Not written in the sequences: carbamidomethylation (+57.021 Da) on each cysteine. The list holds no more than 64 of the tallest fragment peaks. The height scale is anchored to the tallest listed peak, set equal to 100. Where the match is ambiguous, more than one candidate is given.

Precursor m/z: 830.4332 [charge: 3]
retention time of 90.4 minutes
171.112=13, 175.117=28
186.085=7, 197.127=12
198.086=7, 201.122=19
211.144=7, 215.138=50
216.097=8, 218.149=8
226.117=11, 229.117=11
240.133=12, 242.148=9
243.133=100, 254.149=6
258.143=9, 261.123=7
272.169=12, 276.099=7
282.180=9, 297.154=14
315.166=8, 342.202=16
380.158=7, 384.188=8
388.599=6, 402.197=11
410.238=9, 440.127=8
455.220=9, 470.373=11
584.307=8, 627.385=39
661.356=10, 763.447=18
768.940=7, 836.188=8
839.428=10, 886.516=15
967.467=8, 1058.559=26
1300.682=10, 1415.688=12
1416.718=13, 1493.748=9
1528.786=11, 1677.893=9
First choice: LEVASGGTVFLDEIGDMKPALQAK [probable]
Formula: C110H181N27O36S
Precursor mass error: -4.2 ppm
Explained intensity: 60%
Bond coverage: 9 of 23
Taxon: Nitrospira moscoviensis
Precursor neutral mass: 2488.278 Da
Explained peaks: y2 = 218.15, y6 = 627.39, y8 = 886.52, y10 = 1058.56, y12 = 1300.68, y13 = 1415.69, y14 = 1528.79, b2 = 243.13, b3 = 342.20, y2-17 = 201.12, a2 = 215.14, int. VA = 171.11, int. ASG-18 = 198.09, int. ASG = 216.10, int. EV = 229.12, int. VAS-18 = 240.13, int. LQ = 242.15, int. VAS = 258.14, int. PAL = 282.18, int. VASG = 315.17, int. PALQ = 410.24

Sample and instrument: Organism of origin: Nitrospira moscoviensis. Soluble proteins: bead/sonication lysis, TCA precipitation, urea, DTT/IAM, trypsin, high pH RP fractionation (8 fractions). Membranes: French press, ultracentrifugation, DDM solubilisation, LysC/trypsin/chymotrypsin digests, Oasis HLB. Nano-LC DDA on Q Exactive Plus, duplicate injections. Digestion enzyme: trypsin.